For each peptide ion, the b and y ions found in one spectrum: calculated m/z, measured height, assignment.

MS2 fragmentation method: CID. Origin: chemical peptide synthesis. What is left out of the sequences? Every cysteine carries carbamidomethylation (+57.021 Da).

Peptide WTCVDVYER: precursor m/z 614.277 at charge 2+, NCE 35
175.119  20 [y1];
288.134  190 [b2];
304.162  100 [y2];
448.165  90 [b3];
467.225  480 [y3];
470.713  170 [y7 2+];
521.237  30 [y8 2+];
547.233  110 [b4];
566.293  180 [y4];
662.260  60 [b5];
681.320  460 [y5];
761.329  50 [b6];
780.389  290 [y6];
924.392  20 [b7];
940.419  999 [y7];
1041.467  110 [y8];
1053.435  20 [b8]

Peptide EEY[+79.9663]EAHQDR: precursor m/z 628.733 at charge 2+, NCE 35
259.092  50 [b2];
278.135  80 [y4 2+];
290.146  500 [y2];
378.175  200 [y6 2+];
418.204  999 [y3];
420.134  60 [b6 2+];
484.163  709 [b7 2+];
499.690  430 [y7 2+];
502.122  110 [b3];
541.677  160 [b8 2+];
555.263  390 [y4];
564.211  140 [y8 2+];
755.343  509 [y6];
839.261  40 [b6];
998.373  130 [y7];
1082.346  310 [b8]

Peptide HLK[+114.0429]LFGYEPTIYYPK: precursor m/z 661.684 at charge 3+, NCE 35
244.166  40 [y2];
251.150  40 [b2];
377.224  50 [b5 2+];
405.735  20 [b6 2+];
407.229  90 [y3];
441.242  899 [y7 2+];
487.266  140 [b7 2+];
493.288  20 [b3];
505.763  30 [y8 2+];
551.788  579 [b8 2+];
570.292  150 [y4];
587.295  30 [y9 2+];
600.314  70 [b9 2+];
606.372  70 [b4];
615.806  20 [y10 2+];
650.838  40 [b10 2+];
683.376  90 [y5];
689.340  40 [y11 2+];
707.380  80 [b11 2+];
745.882  40 [y12 2+];
753.441  100 [b5];
784.424  80 [y6];
788.912  80 [b12 2+];
810.462  80 [b6];
866.951  40 [y13 2+];
870.443  60 [b13 2+];
881.477  999 [y7];
918.970  10 [b14 2+];
923.493  30 [y14 2+];
973.525  90 [b7];
1010.519  110 [y8];
1102.568  280 [b8];
1173.583  20 [y9];
1230.604  20 [y10]